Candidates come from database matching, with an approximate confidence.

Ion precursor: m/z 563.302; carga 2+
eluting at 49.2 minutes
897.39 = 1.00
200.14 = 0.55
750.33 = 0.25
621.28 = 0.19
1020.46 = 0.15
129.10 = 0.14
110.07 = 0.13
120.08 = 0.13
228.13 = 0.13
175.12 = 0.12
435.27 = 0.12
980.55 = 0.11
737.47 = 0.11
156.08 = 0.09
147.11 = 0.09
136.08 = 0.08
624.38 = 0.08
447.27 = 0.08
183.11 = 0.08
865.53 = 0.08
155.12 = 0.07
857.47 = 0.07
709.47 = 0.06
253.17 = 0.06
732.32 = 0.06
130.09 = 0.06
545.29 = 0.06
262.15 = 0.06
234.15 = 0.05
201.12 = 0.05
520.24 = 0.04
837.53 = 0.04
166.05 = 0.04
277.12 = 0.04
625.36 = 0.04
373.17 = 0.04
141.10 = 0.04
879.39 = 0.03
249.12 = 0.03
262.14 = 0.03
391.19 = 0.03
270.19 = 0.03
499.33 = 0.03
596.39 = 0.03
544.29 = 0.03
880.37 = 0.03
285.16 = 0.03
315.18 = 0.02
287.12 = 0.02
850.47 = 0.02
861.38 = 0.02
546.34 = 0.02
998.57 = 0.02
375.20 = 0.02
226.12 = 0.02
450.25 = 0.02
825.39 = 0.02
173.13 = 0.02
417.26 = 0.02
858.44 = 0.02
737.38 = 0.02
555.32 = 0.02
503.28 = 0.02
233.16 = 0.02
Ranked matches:
  M(+15.99)KLDNLTFK (0.90)
Mods: oxidation on M1; Formula: C50H84N12O15S; Monoisotopic mass: 1124.5900 Da; Explained intensity: 9%; Backbone bonds with an ion: 3 of 8
Peak assignments: y1-H2O 129.10, imm(F) 120.08, y1 147.11, y1-NH3 130.09, y7 850.47, y6 737.38

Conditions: Proteins were proteolysed with trypsin. MS/MS acquired on Orbitrap Exploris 480.